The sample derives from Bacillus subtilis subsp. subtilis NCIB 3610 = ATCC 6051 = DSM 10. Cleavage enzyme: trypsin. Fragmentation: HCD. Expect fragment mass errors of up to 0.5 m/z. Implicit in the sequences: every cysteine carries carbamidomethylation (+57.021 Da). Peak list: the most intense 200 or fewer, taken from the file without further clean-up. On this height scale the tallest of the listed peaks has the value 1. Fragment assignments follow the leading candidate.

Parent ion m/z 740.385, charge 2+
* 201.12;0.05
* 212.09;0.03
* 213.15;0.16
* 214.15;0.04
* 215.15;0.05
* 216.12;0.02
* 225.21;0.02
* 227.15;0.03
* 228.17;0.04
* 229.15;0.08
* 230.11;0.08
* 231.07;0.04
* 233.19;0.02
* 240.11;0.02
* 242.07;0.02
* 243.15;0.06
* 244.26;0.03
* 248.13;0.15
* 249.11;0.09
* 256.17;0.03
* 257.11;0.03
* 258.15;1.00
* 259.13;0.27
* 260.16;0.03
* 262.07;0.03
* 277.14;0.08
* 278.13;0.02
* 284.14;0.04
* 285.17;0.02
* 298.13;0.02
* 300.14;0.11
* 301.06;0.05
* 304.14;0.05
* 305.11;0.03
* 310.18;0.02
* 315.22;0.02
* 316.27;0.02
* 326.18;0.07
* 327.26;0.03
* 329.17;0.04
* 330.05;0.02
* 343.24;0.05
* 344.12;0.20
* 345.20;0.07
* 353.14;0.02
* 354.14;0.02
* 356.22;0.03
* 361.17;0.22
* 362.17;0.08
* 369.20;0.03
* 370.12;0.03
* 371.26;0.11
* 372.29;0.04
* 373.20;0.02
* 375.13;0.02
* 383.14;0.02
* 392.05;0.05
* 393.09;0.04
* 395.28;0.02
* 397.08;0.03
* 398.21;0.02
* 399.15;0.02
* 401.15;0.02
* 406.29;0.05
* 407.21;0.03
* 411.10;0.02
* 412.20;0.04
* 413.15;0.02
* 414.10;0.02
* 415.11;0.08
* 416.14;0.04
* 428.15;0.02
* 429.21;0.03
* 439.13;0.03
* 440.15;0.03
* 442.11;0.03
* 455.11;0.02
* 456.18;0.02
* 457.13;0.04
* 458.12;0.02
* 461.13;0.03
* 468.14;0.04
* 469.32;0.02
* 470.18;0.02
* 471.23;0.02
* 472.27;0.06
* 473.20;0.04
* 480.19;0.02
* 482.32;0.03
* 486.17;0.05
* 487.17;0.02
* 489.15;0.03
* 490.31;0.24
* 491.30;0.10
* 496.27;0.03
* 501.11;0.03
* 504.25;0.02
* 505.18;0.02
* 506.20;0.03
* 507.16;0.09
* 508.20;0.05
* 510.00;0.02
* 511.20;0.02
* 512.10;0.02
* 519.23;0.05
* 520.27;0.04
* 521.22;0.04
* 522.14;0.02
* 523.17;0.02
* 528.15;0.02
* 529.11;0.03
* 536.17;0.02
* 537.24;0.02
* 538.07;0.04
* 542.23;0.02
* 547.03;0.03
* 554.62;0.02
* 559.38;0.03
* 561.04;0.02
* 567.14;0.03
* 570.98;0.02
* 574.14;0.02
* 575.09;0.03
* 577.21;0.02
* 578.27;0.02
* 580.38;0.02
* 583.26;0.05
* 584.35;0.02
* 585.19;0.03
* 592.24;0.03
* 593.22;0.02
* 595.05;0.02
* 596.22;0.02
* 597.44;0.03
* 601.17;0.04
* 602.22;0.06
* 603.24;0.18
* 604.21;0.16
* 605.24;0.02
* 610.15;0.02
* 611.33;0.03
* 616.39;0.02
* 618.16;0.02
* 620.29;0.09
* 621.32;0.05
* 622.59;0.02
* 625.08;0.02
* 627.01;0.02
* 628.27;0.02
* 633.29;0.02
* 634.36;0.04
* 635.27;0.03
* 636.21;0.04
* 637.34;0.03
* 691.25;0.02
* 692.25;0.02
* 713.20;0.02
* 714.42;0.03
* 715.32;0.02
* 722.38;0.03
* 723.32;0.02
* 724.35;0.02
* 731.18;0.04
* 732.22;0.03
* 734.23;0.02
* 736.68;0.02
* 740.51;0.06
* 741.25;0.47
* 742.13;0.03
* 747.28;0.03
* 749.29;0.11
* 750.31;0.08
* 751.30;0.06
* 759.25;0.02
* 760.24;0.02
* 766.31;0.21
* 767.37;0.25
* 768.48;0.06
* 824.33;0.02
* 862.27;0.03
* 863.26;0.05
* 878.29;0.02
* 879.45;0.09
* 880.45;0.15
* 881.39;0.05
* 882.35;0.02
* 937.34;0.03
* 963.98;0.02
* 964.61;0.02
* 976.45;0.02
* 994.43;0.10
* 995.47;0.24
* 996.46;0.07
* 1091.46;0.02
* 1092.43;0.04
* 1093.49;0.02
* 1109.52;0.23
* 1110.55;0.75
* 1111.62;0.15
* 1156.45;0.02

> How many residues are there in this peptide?
Its length is 13 residues.

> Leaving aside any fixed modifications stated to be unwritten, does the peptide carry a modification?
No reportable modification.

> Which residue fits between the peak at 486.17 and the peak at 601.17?
Measured gap 115.00 versus residue mass 115.03: a match to aspartate (D).

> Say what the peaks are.
- y(2), 248.13
- y(3), 361.17
- y(4), 490.31
- y(5), 603.24
- y(6), 766.31
- y(7), 879.45
- y(8), 994.43
- y(9), 1109.52
- b(3), 258.15
- b(4), 371.26
- b(5), 486.17
- b(6), 601.17
- y(3)-NH3, 344.12
- y(6)-NH3, 749.29
- b(3)-H2O, 240.11
- b(4)-H2O, 353.14
- b(5)-H2O, 468.14
- b(4) M+1, 372.29
- b(5) M+1, 487.17
- y(4) M+1, 491.30

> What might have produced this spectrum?
DAALDDLYLELTK (prob. 99%)

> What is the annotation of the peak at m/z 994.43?
You are looking at y(8) at m/z 994.43, which corresponds to the last 8 residues (DLYLELTK), charge 1+.

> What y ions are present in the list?
y2, y3, y4, y5, y6, y7, y8 and y9.